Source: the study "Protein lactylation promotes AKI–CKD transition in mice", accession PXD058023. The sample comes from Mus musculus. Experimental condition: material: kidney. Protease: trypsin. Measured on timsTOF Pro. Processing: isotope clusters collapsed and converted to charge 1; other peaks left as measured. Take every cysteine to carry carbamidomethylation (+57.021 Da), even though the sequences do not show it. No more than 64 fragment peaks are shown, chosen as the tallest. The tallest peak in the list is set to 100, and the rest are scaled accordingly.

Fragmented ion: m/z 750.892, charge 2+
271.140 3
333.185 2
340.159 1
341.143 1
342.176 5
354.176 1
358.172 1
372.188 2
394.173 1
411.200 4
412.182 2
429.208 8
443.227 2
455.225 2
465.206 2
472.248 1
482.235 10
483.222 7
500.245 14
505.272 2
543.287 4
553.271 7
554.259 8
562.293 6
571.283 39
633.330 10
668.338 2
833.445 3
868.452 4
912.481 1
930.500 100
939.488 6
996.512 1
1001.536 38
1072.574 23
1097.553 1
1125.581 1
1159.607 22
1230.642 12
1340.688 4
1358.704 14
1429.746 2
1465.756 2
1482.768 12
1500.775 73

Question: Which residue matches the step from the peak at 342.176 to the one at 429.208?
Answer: The step is 87.032; serine (S) has residue mass 87.032 and matches it.

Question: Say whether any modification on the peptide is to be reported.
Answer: Yes. Modification(s): lactylation on K9.

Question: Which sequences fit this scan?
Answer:
1. AAQASAAPK[Lactyl]AGTATGR	0.90

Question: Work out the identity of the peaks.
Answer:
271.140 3 b3
333.185 2 y3
340.159 1 unknown
341.143 1 unknown
342.176 5 b4
354.176 1 unknown
358.172 1 int AQAS
372.188 2 unknown
394.173 1 unknown
411.200 4 b5-H2O
412.182 2 b5-NH3
429.208 8 b5
443.227 2 unknown
455.225 2 unknown
465.206 2 unknown
472.248 1 a6
482.235 10 b6-H2O
483.222 7 b6-NH3
500.245 14 b6
505.272 2 y5
543.287 4 a7
553.271 7 b7-H2O
554.259 8 b7-NH3
562.293 6 y6
571.283 39 b7
633.330 10 y7
668.338 2 b8
833.445 3 y8
868.452 4 b9
912.481 1 y9-H2O
930.500 100 y9
939.488 6 b10
996.512 1 b11
1001.536 38 y10
1072.574 23 y11
1097.553 1 b12
1125.581 1 unknown
1159.607 22 y12
1230.642 12 y13
1340.688 4 y14-H2O
1358.704 14 y14
1429.746 2 y15
1465.756 2 unknown
1482.768 12 unknown
1500.775 73 parent

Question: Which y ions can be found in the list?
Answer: y3, y5, y6, y7, y8, y9, y10, y11, y12, y13, y14 and y15.

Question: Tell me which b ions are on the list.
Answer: b3, b4, b5, b6, b7, b8, b9, b10, b11 and b12.